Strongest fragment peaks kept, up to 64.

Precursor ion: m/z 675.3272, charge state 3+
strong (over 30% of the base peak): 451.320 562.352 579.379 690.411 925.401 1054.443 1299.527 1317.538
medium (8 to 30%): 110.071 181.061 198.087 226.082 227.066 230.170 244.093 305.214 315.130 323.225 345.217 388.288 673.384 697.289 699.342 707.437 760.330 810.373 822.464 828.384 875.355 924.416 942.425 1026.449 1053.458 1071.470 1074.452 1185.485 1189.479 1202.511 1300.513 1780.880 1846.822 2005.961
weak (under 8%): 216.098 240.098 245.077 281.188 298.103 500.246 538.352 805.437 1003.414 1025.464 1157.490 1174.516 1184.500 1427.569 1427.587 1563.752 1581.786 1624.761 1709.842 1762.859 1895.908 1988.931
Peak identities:
y1 451.320
y2 579.379
y3 707.437
y4 822.464
y10 1581.786
y11 1709.842
y12 1780.880
y13 1895.908
b2 244.093
b3 315.130
b8 942.425
b9 1071.470
b10 1202.511
b11 1317.538
y2-NH3 562.352
y3-NH3 690.411
y4-NH3 805.437
y12-H2O 1762.859
b2-H2O 226.082
b2-NH3 227.066
b3-NH3 298.103
b6-NH3 697.289
b7-NH3 810.373
b8-H2O 924.416
b8-NH3 925.401
b9-H2O 1053.458
b9-NH3 1054.443
b10-H2O 1184.500
b10-NH3 1185.485
b11-H2O 1299.527
b11-NH3 1300.513
b12-H2O 1427.587
a2 216.098
a10 1174.516
int(DE) 245.077
int(DRLD) 500.246
cleaved tag 305.214
Match: QDAQDRLDEMDQQK(tmtpro) (99%)
Share of listed intensity explained: 74%; Bond coverage: 10 of 13; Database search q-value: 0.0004; Order not fixed by the main ion series: D5-D8

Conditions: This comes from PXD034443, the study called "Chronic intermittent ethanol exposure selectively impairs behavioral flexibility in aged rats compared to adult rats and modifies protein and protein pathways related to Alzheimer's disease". Species sampled: Rattus norvegicus. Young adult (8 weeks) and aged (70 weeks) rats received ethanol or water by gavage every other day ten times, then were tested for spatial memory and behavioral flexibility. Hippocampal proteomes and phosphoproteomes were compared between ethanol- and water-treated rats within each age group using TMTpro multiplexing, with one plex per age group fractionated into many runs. Conditions of this sample: material: hippocampus; time: young adult (8 weeks old at start); tmt mix: ethanol gavage and water gavage rats; fraction: 22. The protease used was trypsin. Run on Q Exactive HF.